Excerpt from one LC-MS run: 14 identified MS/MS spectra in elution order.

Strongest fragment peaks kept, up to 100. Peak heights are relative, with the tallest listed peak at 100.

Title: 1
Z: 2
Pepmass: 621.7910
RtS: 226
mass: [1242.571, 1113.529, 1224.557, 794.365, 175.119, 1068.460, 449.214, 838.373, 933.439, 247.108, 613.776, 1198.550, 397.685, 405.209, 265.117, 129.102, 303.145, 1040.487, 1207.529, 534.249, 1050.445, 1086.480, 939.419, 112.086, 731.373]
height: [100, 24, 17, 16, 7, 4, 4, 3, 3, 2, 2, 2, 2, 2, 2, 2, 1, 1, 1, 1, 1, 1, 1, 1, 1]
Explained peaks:
* 175.119 = y1
* 405.209 = y3
* 534.249 = y4
* 794.365 = y6
* 397.685 = y6++
* 1113.529 = y8
* 449.214 = b3
* 838.373 = b6
* 939.419 = b7
* 1068.460 = b8
* 933.439 = y7-NH3
* 1050.445 = b8-H2O
* 265.117 = a2
* 1242.571 = prec
* 112.086 = imm(R-NH3)
Plausible peptides:
1. EYRPYETER (prob. 99%)
Intensity explained: 84%

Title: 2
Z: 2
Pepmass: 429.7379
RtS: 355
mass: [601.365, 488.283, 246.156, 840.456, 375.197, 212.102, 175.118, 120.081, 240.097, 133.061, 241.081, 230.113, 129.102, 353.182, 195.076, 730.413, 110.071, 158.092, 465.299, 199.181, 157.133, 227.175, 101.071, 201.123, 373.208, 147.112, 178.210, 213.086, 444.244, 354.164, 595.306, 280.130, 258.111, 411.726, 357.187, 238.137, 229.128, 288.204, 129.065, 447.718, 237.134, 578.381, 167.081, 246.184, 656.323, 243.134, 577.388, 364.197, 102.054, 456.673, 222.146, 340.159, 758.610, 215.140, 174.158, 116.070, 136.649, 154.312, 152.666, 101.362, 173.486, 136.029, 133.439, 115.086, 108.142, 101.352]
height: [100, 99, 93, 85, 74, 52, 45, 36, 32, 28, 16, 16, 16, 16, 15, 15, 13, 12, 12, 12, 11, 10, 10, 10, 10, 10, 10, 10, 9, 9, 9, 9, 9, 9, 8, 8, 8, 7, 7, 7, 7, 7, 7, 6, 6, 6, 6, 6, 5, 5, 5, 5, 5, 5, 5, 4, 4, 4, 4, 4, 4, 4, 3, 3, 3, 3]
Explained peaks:
* 175.118 = y1
* 246.156 = y2
* 375.197 = y3
* 488.283 = y4
* 601.365 = y5
* 730.413 = y6
* 258.111 = b2
* 158.092 = y1-NH3
* 229.128 = y2-NH3
* 357.187 = y3-H2O
* 240.097 = b2-H2O
* 241.081 = b2-NH3
* 353.182 = b3-H2O
* 354.164 = b3-NH3
* 595.306 = b5-H2O
* 101.071 = a1
* 230.113 = a2
* 199.181 = internal-LL-CO
* 215.140 = internal-EL-CO
* 227.175 = internal-LL
* 243.134 = internal-EL
* 102.054 = imm(E)
Plausible peptides:
1. QELLEAR (prob. 85%)
2. QEILEAR (prob. 10%)
The I/L forms fit the peaks equally well.
Intensity explained: 56%

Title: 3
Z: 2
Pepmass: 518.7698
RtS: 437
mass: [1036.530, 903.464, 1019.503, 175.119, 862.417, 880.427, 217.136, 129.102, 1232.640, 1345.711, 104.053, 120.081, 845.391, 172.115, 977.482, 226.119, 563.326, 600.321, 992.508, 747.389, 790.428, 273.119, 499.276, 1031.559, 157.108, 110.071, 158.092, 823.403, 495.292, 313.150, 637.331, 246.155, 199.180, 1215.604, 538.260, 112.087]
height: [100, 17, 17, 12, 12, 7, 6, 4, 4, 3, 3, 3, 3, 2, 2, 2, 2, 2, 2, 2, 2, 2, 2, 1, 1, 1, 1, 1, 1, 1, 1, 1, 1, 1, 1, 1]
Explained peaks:
* 175.119 = y1
* 538.260 = y4
* 637.331 = y5
* 823.403 = y6
* 880.427 = y7
* 499.276 = b4
* 600.321 = b5
* 747.389 = b6
* 862.417 = b7
* 157.108 = y1-H2O
* 158.092 = y1-NH3
* 273.119 = y2-NH3
* 845.391 = b7-NH3
* 1036.530 = prec
* 112.087 = imm(R-NH3)
* 120.081 = imm(F)
Plausible peptides:
1. RGWVTFDR (prob. 99%)
Intensity explained: 67%

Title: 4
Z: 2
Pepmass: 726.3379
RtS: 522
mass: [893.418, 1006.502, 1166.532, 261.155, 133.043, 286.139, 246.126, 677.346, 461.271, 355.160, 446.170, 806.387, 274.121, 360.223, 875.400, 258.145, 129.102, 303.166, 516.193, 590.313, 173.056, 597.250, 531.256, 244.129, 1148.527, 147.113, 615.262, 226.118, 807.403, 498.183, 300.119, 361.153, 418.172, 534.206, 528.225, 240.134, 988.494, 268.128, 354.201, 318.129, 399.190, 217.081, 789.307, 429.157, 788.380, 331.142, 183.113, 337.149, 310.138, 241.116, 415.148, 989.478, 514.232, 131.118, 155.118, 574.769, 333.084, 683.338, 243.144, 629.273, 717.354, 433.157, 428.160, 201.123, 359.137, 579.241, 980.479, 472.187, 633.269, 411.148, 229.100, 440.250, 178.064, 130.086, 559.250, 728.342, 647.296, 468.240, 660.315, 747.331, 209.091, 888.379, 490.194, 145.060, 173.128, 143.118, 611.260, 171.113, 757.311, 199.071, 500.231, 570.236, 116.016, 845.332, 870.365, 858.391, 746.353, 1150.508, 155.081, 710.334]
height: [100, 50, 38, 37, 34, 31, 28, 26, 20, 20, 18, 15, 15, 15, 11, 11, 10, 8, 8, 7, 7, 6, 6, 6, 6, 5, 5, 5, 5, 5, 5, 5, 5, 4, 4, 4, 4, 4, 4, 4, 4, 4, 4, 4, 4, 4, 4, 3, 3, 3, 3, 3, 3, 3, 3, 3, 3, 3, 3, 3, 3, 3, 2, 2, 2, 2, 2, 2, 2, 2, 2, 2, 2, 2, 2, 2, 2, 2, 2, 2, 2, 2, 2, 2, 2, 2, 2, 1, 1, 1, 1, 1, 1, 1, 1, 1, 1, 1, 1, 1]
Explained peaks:
* 147.113 = y1
* 261.155 = y2
* 360.223 = y3
* 461.271 = y4
* 590.313 = y5
* 677.346 = y6
* 806.387 = y7
* 893.418 = y8
* 1006.502 = y9
* 1166.532 = y10
* 173.056 = b2
* 286.139 = b3
* 446.170 = b4
* 559.250 = b5
* 129.102 = y1-H2O
* 130.086 = y1-NH3
* 243.144 = y2-H2O
* 244.129 = y2-NH3
* 660.315 = y6-NH3
* 788.380 = y7-H2O
* 875.400 = y8-H2O
* 988.494 = y9-H2O
* 989.478 = y9-NH3
* 1148.527 = y10-H2O
* 574.769 = y10-H2O++
* 268.128 = b3-H2O
* 428.160 = b4-H2O
* 757.311 = b7-H2O
* 145.060 = a2
* 258.145 = a3
* 418.172 = a4
* 531.256 = a5
* 143.118 = internal-GL-CO
* 171.113 = internal-GL
* 173.128 = internal-LS-CO
* 183.113 = internal-LS-H2O
* 199.071 = internal-SE-H2O
* 201.123 = internal-LS
* 217.081 = internal-SE
* 246.126 = internal-LC[+57.0215]-CO
* 274.121 = internal-LC[+57.0215]
* 300.119 = internal-SET-H2O
* 318.129 = internal-SET
* 331.142 = internal-GLC[+57.0215]
* 361.153 = internal-C[+57.0215]LS
* 433.157 = internal-SESE
* 490.194 = internal-C[+57.0215]LSE
* 133.043 = imm(C(cam))
Plausible peptides:
1. DGLC[+57.0215]LSESETVNK (prob. 99%)
Intensity explained: 77%

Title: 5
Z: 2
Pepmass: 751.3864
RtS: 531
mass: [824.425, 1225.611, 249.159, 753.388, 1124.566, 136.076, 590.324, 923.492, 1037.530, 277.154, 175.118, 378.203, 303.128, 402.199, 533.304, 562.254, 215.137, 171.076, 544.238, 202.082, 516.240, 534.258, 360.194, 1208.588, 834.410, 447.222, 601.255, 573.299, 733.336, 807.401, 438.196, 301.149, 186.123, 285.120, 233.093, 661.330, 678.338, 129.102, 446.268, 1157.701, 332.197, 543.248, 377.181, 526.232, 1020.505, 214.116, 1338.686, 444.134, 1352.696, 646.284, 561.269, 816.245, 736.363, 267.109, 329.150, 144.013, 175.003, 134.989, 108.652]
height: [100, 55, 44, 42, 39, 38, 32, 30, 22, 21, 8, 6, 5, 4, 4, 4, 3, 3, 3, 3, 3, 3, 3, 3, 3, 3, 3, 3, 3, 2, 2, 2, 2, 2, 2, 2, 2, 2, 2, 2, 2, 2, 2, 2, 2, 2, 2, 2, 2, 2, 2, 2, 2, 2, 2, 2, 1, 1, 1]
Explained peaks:
* 175.118 = y1
* 446.268 = y4
* 533.304 = y5
* 590.324 = y6
* 753.388 = y7
* 824.425 = y8
* 923.492 = y9
* 1037.530 = y10
* 1124.566 = y11
* 1225.611 = y12
* 1338.686 = y13
* 277.154 = b2
* 378.203 = b3
* 678.338 = b6
* 573.299 = y6-NH3
* 736.363 = y7-NH3
* 807.401 = y8-NH3
* 1020.505 = y10-NH3
* 1208.588 = y12-NH3
* 360.194 = b3-H2O
* 447.222 = b4-H2O
* 561.269 = b5-H2O
* 562.254 = b5-NH3
* 249.159 = a2
* 186.123 = internal-NV-CO
* 202.082 = internal-SN
* 214.116 = internal-NV
* 215.137 = internal-LT
* 285.120 = internal-TSN-H2O
* 301.149 = internal-SNV
* 303.128 = internal-TSN
* 402.199 = internal-TSNV
* 136.076 = imm(Y)
Plausible peptides:
1. YLTSNVAYGSTGIR (prob. 99%)
Intensity explained: 90%

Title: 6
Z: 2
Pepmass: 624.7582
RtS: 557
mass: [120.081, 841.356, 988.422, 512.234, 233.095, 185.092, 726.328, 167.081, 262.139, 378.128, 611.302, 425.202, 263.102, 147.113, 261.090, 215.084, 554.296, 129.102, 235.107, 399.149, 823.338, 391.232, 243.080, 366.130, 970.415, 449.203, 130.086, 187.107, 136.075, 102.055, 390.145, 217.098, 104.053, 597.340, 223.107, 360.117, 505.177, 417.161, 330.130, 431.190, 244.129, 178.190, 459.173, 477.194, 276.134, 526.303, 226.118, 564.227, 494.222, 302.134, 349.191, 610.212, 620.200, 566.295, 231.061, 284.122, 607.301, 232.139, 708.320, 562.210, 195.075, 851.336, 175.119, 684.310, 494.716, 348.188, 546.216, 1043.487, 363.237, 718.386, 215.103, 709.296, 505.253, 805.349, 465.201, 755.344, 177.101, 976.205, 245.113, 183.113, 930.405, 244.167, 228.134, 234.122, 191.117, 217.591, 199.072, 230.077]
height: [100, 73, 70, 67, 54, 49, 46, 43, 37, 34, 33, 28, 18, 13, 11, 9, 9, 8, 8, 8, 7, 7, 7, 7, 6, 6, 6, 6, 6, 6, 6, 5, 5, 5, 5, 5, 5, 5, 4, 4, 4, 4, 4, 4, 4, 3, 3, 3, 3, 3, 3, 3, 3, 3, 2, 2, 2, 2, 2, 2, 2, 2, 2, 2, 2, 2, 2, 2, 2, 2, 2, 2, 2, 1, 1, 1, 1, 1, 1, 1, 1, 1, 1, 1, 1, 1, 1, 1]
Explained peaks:
* 147.113 = y1
* 262.139 = y2
* 425.202 = y3
* 512.234 = y4
* 611.302 = y5
* 726.328 = y6
* 841.356 = y7
* 988.422 = y8
* 494.716 = y8++
* 261.090 = b2
* 129.102 = y1-H2O
* 130.086 = y1-NH3
* 244.129 = y2-H2O
* 245.113 = y2-NH3
* 494.222 = y4-H2O
* 708.320 = y6-H2O
* 709.296 = y6-NH3
* 823.338 = y7-H2O
* 970.415 = y8-H2O
* 243.080 = b2-H2O
* 390.145 = b3-H2O
* 505.177 = b4-H2O
* 620.200 = b5-H2O
* 102.055 = a1
* 233.095 = a2
* 187.107 = internal-VS
* 215.103 = internal-DV
* 231.061 = internal-DD
* 235.107 = internal-FD-CO
* 263.102 = internal-FD
* 284.122 = internal-DVS-H2O
* 302.134 = internal-DVS
* 330.130 = internal-DDV
* 366.130 = internal-SYD
* 378.128 = internal-FDD
* 417.161 = internal-DDVS
* 477.194 = internal-FDDV
* 104.053 = imm(M)
* 120.081 = imm(F)
* 136.075 = imm(Y)
Plausible peptides:
1. EMFDDVSYDK (prob. 99%)
Intensity explained: 76%

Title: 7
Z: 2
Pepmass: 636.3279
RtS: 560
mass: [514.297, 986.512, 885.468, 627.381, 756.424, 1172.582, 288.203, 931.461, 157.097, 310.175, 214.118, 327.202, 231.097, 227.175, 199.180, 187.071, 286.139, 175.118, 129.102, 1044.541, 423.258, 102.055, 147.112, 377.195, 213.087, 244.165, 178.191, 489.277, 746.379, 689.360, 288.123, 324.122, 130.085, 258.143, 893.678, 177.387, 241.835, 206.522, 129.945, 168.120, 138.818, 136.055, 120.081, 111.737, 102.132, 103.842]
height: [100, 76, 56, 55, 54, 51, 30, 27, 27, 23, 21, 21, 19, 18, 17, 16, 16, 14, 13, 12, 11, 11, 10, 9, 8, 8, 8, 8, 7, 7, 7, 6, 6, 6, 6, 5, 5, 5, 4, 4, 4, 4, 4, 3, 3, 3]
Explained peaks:
* 175.118 = y1
* 288.203 = y2
* 514.297 = y4
* 627.381 = y5
* 756.424 = y6
* 885.468 = y7
* 986.512 = y8
* 1172.582 = y10
* 157.097 = b2
* 286.139 = b3
* 129.102 = a2
* 258.143 = a3
* 187.071 = internal-GE
* 213.087 = internal-ET-H2O
* 231.097 = internal-ET
* 102.055 = imm(E)
Plausible peptides:
1. VGETEELPEIR (prob. 99%)
Intensity explained: 67%

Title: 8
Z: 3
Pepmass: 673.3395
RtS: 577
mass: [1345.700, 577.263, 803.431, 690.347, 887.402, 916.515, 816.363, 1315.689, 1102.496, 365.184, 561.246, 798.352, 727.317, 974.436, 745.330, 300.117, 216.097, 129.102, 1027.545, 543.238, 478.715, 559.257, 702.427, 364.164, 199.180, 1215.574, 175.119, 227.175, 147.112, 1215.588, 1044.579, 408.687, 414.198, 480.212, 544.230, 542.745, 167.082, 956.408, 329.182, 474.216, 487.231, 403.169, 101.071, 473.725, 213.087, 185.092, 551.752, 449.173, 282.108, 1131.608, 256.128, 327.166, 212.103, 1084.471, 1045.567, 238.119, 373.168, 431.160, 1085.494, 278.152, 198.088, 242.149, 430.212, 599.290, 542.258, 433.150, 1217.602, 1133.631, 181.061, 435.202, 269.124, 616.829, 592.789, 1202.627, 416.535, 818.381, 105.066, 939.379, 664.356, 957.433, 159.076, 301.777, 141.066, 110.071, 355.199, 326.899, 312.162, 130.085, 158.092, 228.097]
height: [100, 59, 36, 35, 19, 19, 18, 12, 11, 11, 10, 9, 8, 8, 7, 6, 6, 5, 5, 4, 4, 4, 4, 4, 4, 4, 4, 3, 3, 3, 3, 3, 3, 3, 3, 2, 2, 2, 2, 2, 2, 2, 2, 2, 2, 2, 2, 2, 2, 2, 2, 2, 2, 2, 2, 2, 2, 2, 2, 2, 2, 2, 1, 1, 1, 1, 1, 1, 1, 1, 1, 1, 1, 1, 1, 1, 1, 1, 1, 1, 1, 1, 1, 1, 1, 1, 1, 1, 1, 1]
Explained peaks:
* 147.112 = y1
* 278.152 = y2
* 365.184 = y3
* 480.212 = y4
* 577.263 = y5
* 690.347 = y6
* 803.431 = y7
* 916.515 = y8
* 1044.579 = y9
* 1131.608 = y10
* 1202.627 = y11
* 403.169 = b3
* 474.216 = b4
* 561.246 = b5
* 745.330 = b7
* 373.168 = b7++
* 816.363 = b8
* 408.687 = b8++
* 887.402 = b9
* 974.436 = b10
* 1102.496 = b11
* 551.752 = b11++
* 1215.574 = b12
* 129.102 = y1-H2O
* 130.085 = y1-NH3
* 559.257 = y5-H2O
* 1027.545 = y9-NH3
* 543.238 = b5-H2O
* 727.317 = b7-H2O
* 364.164 = b7-H2O++
* 798.352 = b8-H2O
* 435.202 = b9-H2O++
* 478.715 = b10-H2O++
* 1084.471 = b11-H2O
* 542.745 = b11-H2O++
* 599.290 = b12-H2O++
* 141.066 = internal-AS-H2O
* 159.076 = internal-AS
* 167.082 = internal-SP-H2O
* 185.092 = internal-SP
* 198.088 = internal-SQ-H2O
* 199.180 = internal-LI-CO
* 213.087 = internal-PD
* 216.097 = internal-SQ
* 227.175 = internal-LI
* 238.119 = internal-ASP-H2O
* 242.149 = internal-QL
* 256.128 = internal-ASP
* 282.108 = internal-PDS-H2O
* 300.117 = internal-PDS
* 327.166 = internal-PSAA
* 329.182 = internal-SQL
* 414.198 = internal-PSAAS
* 431.160 = internal-PDSM
* 433.150 = internal-NC[+57.0215]AS
* 542.258 = internal-PSAASQ
* 101.071 = imm(Q)
Plausible peptides:
1. KNC[+57.0215]ASPSAASQLILPDSMK (prob. 99%)
Intensity explained: 69%

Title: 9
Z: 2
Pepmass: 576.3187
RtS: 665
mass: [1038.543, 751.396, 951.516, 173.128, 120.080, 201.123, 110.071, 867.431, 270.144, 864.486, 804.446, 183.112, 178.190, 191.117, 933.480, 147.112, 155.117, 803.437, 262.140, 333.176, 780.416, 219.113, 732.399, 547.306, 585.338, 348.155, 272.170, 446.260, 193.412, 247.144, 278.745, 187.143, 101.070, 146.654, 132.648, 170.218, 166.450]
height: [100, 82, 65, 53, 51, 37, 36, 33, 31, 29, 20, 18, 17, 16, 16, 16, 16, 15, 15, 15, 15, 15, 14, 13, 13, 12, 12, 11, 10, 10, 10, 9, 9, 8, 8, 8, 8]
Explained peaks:
* 147.112 = y1
* 262.140 = y2
* 333.176 = y3
* 446.260 = y4
* 547.306 = y5
* 751.396 = y7
* 864.486 = y8
* 951.516 = y9
* 1038.543 = y10
* 201.123 = b2
* 183.112 = b2-H2O
* 270.144 = b3-H2O
* 173.128 = a2
* 120.080 = imm(F)
Plausible peptides:
1. ISSIGFTLADK (prob. 99%)
Intensity explained: 62%

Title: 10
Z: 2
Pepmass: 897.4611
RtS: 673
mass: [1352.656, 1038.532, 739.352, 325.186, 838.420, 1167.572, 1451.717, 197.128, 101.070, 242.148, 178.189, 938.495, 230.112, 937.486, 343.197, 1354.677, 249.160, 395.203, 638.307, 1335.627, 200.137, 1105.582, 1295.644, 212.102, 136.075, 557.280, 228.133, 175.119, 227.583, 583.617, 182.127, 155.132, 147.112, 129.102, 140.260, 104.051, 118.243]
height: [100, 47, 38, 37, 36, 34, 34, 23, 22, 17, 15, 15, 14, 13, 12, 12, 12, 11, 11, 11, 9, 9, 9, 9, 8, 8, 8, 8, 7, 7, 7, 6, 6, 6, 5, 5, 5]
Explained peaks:
* 175.119 = y1
* 395.203 = y3
* 638.307 = y5
* 739.352 = y6
* 838.420 = y7
* 937.486 = y8
* 1038.532 = y9
* 1167.572 = y10
* 1295.644 = y11
* 1352.656 = y12
* 1451.717 = y13
* 343.197 = b3
* 1335.627 = y12-NH3
* 197.128 = b2-H2O
* 325.186 = b3-H2O
* 938.495 = b9-H2O
* 200.137 = internal-QV-CO
* 212.102 = internal-TQ-H2O
* 228.133 = internal-QV
* 230.112 = internal-TQ
* 101.070 = imm(Q)
* 136.075 = imm(Y)
Plausible peptides:
1. LTQVGQETVVTGWGYR (prob. 99%)
Intensity explained: 80%

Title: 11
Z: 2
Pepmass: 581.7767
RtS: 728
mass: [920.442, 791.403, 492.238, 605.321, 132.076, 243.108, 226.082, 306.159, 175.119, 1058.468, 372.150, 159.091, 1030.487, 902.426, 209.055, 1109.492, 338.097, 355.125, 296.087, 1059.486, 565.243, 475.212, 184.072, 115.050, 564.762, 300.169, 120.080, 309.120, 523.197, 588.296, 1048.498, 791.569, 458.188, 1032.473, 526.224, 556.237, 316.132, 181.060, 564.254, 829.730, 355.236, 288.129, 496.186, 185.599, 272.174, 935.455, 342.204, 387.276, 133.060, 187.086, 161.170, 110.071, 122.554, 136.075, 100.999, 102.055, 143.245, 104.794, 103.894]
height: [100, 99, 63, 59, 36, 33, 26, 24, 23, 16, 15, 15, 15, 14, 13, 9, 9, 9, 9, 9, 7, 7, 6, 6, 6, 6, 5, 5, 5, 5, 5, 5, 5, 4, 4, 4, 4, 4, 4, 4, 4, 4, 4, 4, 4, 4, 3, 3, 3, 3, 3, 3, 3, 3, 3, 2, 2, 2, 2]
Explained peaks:
* 175.119 = y1
* 306.159 = y2
* 492.238 = y3
* 605.321 = y4
* 791.403 = y5
* 920.442 = y6
* 1048.498 = y7
* 243.108 = b2
* 372.150 = b3
* 475.212 = y3-NH3
* 588.296 = y4-NH3
* 902.426 = y6-H2O
* 1030.487 = y7-H2O
* 226.082 = b2-NH3
* 355.125 = b3-NH3
* 272.174 = internal-WL-CO
* 300.169 = internal-WL
* 102.055 = imm(E)
* 159.091 = imm(W)
Plausible peptides:
1. NQEWLWMR (prob. 99%)
Intensity explained: 69%

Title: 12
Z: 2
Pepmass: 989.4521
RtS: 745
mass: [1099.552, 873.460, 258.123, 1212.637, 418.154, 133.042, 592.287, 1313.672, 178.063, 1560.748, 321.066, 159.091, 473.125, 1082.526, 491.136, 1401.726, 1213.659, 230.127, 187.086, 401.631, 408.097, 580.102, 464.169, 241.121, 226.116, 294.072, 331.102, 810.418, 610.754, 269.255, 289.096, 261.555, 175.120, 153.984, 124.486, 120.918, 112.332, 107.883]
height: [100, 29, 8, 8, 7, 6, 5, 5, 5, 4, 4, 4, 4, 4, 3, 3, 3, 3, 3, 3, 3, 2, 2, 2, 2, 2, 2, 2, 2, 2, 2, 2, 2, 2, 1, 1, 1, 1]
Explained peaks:
* 175.120 = y1
* 592.287 = y5
* 873.460 = y8
* 1099.552 = y10
* 1212.637 = y11
* 1560.748 = y14
* 258.123 = b2
* 418.154 = b3
* 1082.526 = y10-NH3
* 230.127 = a2
* 321.066 = internal-C[+57.0215]C[+57.0215]
* 408.097 = internal-C[+57.0215]C[+57.0215]S
* 133.042 = imm(C(cam))
* 159.091 = imm(W)
Plausible peptides:
1. AWC[+57.0215]C[+57.0215]STLPEPAIC[+57.0215]GISR (prob. 99%)
Intensity explained: 76%

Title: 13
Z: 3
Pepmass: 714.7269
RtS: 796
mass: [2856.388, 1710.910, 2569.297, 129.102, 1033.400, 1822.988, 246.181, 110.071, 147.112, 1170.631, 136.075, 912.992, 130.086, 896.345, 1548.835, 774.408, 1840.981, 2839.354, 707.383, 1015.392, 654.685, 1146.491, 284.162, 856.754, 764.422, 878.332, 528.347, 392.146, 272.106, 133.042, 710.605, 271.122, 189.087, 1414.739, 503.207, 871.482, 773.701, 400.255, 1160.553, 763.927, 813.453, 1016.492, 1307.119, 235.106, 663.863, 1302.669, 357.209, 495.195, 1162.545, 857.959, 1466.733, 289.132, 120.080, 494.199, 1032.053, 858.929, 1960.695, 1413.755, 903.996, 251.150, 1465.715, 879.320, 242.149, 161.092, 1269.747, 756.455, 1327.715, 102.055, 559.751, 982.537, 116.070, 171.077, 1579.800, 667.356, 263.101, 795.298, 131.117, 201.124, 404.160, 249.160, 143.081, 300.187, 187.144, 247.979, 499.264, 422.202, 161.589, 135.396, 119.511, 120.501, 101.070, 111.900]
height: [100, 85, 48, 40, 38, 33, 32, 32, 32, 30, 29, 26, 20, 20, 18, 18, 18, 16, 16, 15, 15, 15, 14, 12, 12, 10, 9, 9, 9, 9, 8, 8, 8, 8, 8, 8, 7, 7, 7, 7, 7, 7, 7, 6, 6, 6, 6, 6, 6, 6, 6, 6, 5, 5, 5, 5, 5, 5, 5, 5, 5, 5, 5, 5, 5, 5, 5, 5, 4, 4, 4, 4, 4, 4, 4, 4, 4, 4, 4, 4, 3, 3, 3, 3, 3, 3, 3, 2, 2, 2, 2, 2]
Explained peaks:
* 147.112 = y1
* 246.181 = y2
* 400.255 = y4
* 528.347 = y5
* 756.455 = y7
* 871.482 = y8
* 1170.631 = y11
* 663.863 = y13++
* 1413.755 = y14
* 707.383 = y14++
* 763.927 = y15++
* 813.453 = y16++
* 1840.981 = y18
* 189.087 = b2
* 129.102 = y1-H2O
* 130.086 = y1-NH3
* 1822.988 = y18-H2O
* 171.077 = b2-H2O
* 284.162 = b3-H2O
* 161.092 = a2
* 357.209 = internal-LDK
* 101.070 = imm(Q)
* 102.055 = imm(E)
Plausible peptides:
1. STLQSVISGVGELDLDKGPVK (prob. 99%)
Intensity explained: 29%

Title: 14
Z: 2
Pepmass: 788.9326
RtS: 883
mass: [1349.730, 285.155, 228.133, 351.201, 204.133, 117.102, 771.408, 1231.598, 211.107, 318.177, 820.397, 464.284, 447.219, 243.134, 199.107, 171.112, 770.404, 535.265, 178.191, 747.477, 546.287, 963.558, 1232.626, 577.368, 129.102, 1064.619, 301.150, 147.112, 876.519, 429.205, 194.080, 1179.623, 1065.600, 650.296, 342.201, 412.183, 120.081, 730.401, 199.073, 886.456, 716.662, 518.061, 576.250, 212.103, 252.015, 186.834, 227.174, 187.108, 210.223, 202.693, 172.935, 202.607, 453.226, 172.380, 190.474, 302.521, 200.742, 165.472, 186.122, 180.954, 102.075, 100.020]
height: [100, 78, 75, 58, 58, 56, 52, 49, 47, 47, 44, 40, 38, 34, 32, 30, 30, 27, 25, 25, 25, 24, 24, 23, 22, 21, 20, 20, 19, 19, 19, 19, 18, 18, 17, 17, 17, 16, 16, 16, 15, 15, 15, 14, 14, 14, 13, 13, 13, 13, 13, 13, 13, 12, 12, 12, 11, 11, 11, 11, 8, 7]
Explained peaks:
* 147.112 = y1
* 204.133 = y2
* 351.201 = y3
* 464.284 = y4
* 577.368 = y5
* 747.477 = y7
* 876.519 = y8
* 963.558 = y9
* 1179.623 = y11
* 1349.730 = y13
* 228.133 = b2
* 285.155 = b3
* 129.102 = y1-H2O
* 186.122 = y2-H2O
* 187.108 = y2-NH3
* 730.401 = y14-H2O++
* 211.107 = b2-NH3
* 171.112 = internal-GL
* 227.174 = internal-LL
* 318.177 = internal-LFG
* 120.081 = imm(F)
Plausible peptides:
1. VQGLDTSEGLLLFGK (prob. 99%)
Intensity explained: 47%

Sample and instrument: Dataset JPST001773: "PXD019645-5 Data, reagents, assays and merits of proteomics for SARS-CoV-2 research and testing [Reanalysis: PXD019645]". Digestion protease: trypsin. MS used: Orbitrap Fusion Lumos.